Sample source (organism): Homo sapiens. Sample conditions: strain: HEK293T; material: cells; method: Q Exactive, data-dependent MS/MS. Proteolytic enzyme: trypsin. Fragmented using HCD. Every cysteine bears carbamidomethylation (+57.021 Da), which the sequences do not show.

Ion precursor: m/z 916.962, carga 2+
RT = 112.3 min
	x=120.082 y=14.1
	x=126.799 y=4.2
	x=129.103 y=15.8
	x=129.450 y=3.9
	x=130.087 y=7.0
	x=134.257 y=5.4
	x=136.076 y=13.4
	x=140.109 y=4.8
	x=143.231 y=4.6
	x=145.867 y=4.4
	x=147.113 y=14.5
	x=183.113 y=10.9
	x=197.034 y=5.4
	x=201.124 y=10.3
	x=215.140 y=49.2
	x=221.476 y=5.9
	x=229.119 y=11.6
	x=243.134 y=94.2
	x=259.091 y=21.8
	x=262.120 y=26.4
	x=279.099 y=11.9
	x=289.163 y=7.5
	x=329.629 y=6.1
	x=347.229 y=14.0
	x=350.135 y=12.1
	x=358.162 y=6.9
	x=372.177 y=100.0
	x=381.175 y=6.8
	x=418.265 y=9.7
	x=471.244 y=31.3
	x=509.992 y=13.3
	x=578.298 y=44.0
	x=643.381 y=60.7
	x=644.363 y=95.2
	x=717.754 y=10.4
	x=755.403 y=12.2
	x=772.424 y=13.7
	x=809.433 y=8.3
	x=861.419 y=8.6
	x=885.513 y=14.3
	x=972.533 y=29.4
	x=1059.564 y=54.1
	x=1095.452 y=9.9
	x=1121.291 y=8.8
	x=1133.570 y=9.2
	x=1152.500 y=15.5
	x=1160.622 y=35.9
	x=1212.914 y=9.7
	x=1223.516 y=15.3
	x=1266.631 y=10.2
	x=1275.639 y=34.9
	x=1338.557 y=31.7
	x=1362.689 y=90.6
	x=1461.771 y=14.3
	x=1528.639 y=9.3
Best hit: IEEVSDTSSLQPQ[Deamidated]ASLK (90%); alternatively IEEVSDTSSLQ[Deamidated]PQASLK (10%)
The peaks do not settle the modification site.
Calculated monoisotopic mass: 1831.9051 Da | Matched intensity: 66% | Bond coverage: 13 of 16 | Protein match: RNA polymerase II-associated protein 3 (RPAP3, Q9H6T3) | Protein positions: 499-515 | Residues the ladder does not order: I1-E2, P12-Q13, S15-L16
Ions assigned, taking the likeliest candidate: y1-H2O+ = 129.103, y1-NH3+ = 130.087, y1+ = 147.113, int. SL-H2O = 183.113, int. SL = 201.124, a2+ = 215.140, int. EV = 229.119, b2+ = 243.134, int. EE = 259.091, y3+ = 347.229, int. EEV = 358.162, b3+ = 372.177, y4+ = 418.265, b4+ = 471.244, y6+ = 644.363, y7-NH3+ = 755.403, y7+ = 772.424, y8+ = 885.513, y9+ = 972.533, y10+ = 1059.564, y11+ = 1160.622, y12+ = 1275.639, y13+ = 1362.689, y14+ = 1461.771